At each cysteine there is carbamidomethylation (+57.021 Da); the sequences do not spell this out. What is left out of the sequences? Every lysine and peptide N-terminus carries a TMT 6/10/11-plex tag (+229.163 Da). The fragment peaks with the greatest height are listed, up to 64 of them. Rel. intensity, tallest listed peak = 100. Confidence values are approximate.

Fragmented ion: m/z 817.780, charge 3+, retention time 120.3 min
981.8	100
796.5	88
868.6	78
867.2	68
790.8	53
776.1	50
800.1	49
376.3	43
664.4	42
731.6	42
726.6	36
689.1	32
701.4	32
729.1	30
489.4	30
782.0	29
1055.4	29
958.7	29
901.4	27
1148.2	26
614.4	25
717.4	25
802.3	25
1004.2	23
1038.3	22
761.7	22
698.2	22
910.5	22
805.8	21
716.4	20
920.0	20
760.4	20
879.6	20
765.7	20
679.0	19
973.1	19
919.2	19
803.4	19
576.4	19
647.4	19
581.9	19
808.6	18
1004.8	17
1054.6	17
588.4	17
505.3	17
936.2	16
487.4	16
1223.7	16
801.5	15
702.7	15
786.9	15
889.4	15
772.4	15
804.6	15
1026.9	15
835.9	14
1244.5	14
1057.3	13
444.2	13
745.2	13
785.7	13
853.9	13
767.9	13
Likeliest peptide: VHLSNVGPEMTGVTVSGLTPAR
Probability correct: 0.99
Formula: C103[13C]4H180N29[15N]O33S
Share of listed intensity explained: 25%
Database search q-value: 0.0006
Taxon: Homo sapiens
Fragment assignments:
m/z 444.2: y4
m/z 581.9: b9(2+)
m/z 614.4: y6
m/z 647.4: b10(2+)
m/z 698.2: b11(2+)
m/z 701.4: y7
m/z 717.4: b12-18(2+)
m/z 726.6: b12(2+)
m/z 776.1: b13(2+)
m/z 786.9: y16(2+)
m/z 800.1: y8
m/z 879.6: b6
m/z 901.4: y9
m/z 910.5: b16-18(2+)
m/z 1004.8: b18(2+)
m/z 1055.4: b19(2+)

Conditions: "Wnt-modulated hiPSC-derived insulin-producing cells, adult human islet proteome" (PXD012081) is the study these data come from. The sample originates from Homo sapiens. Proteolysis was carried out with trypsin. Mass spectrometer: Orbitrap Fusion. Fragmentation method: CID. Fragment tolerance: 0.5 m/z.